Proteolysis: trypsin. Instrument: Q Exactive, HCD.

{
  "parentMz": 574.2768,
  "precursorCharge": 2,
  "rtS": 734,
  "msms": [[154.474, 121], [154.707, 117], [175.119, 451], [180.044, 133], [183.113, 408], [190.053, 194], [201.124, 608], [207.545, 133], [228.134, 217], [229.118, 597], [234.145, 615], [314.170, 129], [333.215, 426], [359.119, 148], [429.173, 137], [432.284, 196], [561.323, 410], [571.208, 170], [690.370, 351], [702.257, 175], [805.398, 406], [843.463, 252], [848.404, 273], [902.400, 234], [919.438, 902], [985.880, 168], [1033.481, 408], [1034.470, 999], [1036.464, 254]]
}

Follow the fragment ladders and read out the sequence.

The precursor ion at m/z 574.2768 carries charge 2+, so its neutral mass is 1146.539 Da.

Start at 19.018 (water plus a proton) and follow the y series from the C-terminus:
y2 234.145: +215.127 = possibly K + S (order not shown)
y3 333.215: +99.070 = V
y4 432.284: +99.069 = V
y5 561.323: +129.039 = E
y6 690.370: +129.047 = E
y7 805.398: +115.028 = D
y8 919.438: +114.040 = N
y9 1034.470: +115.032 = D
Intact peptide (MH+) less the final y ion: 113.08 = L/I

These singly charged ions give only part of the sequence: LDNDEEVV{215.127}. Each L may be isoleucine.

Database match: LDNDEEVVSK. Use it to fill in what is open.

215.127 Da is SK, whose residues add up to 215.127.
Its calculated mass is 1146.540 Da, and the precursor gives 1146.539.

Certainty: 0.99
Interpreted peaks:
mz,ion
201.124,a2
229.118,b2
234.145,y2
333.215,y3
359.119,NDE internal
432.284,y4
561.323,y5
690.370,y6
805.398,y7
919.438,y8
1034.470,y9